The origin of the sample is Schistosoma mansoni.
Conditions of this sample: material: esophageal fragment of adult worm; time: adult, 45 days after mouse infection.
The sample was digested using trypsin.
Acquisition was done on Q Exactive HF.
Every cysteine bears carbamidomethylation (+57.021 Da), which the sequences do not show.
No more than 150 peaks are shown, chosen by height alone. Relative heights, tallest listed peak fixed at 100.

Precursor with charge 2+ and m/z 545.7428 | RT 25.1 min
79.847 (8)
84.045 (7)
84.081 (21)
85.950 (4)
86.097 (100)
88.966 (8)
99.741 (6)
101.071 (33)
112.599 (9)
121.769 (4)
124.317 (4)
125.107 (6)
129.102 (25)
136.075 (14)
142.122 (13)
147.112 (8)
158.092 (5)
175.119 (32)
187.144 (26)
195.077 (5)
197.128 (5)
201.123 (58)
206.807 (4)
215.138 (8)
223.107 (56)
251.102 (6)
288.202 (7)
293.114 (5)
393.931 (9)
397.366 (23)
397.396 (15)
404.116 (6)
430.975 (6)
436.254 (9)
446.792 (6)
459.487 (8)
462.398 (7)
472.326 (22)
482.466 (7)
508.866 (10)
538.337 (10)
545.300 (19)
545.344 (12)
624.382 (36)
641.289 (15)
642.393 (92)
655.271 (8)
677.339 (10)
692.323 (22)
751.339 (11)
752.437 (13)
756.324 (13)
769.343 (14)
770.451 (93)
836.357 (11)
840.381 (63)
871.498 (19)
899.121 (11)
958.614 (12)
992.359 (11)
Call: SYAQYESSR
Estimated probability: 0.98
Mass error: -1.5 ppm; Explained intensity: 23%; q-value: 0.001; Measured neutral mass: 1089.471 Da; Order not fixed by the main ion series: S1-Y2, Y5-S8
Peak annotations:
- 840.381: y7
- 223.107: a2
- 101.071: immonium Q
- 175.119: y1
- 641.289: y5
- 136.075: immonium Y
- 769.343: y6
- 751.339: y6-H2O
- 84.045: immonium E-H2O
- 251.102: b2
- 158.092: y1-NH3